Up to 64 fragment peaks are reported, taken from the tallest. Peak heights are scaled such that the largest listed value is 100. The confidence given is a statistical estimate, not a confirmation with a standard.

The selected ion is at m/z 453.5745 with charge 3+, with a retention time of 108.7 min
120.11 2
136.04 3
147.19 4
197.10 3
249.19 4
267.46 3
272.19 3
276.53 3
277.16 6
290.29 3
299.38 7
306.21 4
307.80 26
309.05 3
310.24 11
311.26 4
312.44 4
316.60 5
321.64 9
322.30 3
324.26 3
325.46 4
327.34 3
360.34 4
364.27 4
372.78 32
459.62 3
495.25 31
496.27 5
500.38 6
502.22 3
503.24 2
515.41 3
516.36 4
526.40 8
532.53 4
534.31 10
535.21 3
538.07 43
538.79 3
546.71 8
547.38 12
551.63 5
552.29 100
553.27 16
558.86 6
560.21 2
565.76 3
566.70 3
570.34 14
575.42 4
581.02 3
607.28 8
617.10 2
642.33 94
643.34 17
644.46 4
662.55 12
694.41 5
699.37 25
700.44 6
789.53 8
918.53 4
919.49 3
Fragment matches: 120.11: imm. F | 136.04: imm. Y | 147.19: y1 | 310.24: y2 | 321.64: b5-H2O²⁺ | 372.78: y8³⁺ | 495.25: b4-H2O | 534.31: y4-H2O | 535.21: y4-H2O 13C | 552.29: y4 | 553.27: y4 13C | 558.86: y8²⁺ | 607.28: b9²⁺ | 642.33: b5-H2O | 643.34: b5-H2O 13C | 699.37: y5 | 700.44: y5 13C
Candidate peptides:
1. EIRNFFEIYK: 0.99
Modifications: none
Calculated monoisotopic mass: 1357.7030 Da
Error: -1.0 ppm
Backbone bonds with an ion: 5 of 9
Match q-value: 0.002
Protein match: Inorganic pyrophosphatase (ppa, A0A1Z3NBQ6)
Residues: 132-141
Protein's organism: Bdellovibrio bacteriovorus

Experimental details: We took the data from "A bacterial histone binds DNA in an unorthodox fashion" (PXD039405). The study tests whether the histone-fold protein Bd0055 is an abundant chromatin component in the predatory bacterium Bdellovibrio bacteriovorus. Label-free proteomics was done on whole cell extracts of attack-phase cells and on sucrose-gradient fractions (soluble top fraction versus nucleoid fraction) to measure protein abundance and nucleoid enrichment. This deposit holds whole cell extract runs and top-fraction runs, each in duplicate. Experimental condition: organism: Bdellovibrio bacteriovorus; material: cells; extract: sucrose gradient top fraction (soluble cytosolic proteins); method: LTQ Orbitrap Velos, CID, 120 min stepped gradient. Proteolysis was carried out with trypsin. The spectra were recorded with CID fragmentation. Fragments were measured at unit resolution, so match them within 0.5 m/z.